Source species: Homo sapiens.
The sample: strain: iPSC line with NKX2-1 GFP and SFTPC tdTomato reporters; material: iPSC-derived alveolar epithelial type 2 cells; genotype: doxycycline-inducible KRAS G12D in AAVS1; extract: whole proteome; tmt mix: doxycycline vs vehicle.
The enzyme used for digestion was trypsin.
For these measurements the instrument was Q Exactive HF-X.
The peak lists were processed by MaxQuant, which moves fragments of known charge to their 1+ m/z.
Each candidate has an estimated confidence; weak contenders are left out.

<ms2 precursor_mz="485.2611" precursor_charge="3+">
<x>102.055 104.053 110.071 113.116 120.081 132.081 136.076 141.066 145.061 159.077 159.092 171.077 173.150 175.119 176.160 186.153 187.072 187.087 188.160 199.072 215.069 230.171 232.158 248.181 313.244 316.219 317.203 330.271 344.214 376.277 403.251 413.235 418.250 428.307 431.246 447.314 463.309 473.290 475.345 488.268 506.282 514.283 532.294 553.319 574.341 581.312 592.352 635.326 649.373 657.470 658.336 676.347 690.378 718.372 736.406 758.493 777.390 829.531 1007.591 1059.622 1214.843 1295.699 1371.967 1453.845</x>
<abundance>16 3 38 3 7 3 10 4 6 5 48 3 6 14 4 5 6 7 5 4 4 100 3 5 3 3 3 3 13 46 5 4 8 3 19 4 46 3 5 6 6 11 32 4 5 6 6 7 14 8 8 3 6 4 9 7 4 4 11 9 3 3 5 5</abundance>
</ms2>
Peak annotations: 376.28 y1; 463.31 y2; 232.16 y2^2+; 592.35 y3; 649.37 y4; 736.41 y5; 344.21 b1; 431.25 b2; 532.29 b3; 718.37 b4; 574.34 y3-18; 413.24 b2-18; 514.28 b3-18; 316.22 a1; 403.25 a2; 690.38 a4; 145.06 SG internal; 159.08 GE-28 internal; 187.07 GE internal; 102.06 immonium E; 159.09 immonium W; 230.17 tag ion
Sequences that fit: {"(+229.16)-NSTWSGESK(+229.16)": "99%"}
Molecular formula: C57[13C]8H102N14[15N]2O21
Calculated monoisotopic mass: 1452.7615 Da
Precursor mass error: +0.0 ppm
Intensity explained: 61%
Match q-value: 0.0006
From protein: Nucleolin (NCL, P19338)
Position in protein: 478-486
Neutral mass: 1452.761 Da